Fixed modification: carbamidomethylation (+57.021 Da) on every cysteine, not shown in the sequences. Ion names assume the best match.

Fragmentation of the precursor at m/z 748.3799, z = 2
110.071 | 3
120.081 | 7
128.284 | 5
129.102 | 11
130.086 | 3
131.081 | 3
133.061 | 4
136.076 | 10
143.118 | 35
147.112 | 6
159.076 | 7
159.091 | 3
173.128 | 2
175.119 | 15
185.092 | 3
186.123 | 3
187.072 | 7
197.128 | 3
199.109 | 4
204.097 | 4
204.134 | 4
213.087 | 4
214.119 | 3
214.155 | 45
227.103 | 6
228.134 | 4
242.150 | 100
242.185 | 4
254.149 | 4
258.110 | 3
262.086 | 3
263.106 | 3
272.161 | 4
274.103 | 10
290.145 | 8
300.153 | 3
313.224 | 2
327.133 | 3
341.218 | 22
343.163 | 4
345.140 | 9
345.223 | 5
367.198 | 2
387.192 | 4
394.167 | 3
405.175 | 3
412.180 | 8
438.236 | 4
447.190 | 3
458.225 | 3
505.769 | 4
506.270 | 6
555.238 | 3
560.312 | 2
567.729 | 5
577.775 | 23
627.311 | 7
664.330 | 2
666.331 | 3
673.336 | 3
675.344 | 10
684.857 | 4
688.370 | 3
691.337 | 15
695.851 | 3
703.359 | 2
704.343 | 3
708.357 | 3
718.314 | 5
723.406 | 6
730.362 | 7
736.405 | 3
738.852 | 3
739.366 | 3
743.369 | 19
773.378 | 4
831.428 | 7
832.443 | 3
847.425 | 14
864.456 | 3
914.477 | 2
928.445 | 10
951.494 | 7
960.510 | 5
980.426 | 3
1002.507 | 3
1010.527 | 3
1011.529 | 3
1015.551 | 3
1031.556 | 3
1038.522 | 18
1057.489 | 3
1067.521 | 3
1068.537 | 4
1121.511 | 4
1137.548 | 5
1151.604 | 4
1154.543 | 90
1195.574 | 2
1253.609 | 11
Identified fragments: 147.112 [y1], 367.198 [y3], 438.236 [y4], 736.405 [y7], 864.456 [y8], 951.494 [y9], 1038.522 [y10], 1151.604 [y11], 159.076 [b2], 274.103 [b3], 345.140 [b4], 458.225 [b5], 129.102 [y1-H2O], 130.086 [y1-NH3], 847.425 [y8-NH3], 695.851 [y14-H2O++], 327.133 [b4-H2O], 131.081 [a2], 739.366 [prec-H2O++], 136.076 [Imm-Y]
Suggested sequence: SADALSSQANIAGYK
Assignment confidence: good, 90%
Close rivals: n/a
Elemental formula: C63H102N18O24; Explained intensity: 16%; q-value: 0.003; Measured neutral mass: 1494.745 Da; Specificity: one end was not made by the enzyme

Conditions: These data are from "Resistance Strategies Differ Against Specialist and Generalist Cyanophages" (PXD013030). Sample conditions: organism: Synechococcus; treatment: cyanophage infection. Proteolytic enzyme: trypsin. Recorded with HCD fragmentation (instrument: Q Exactive).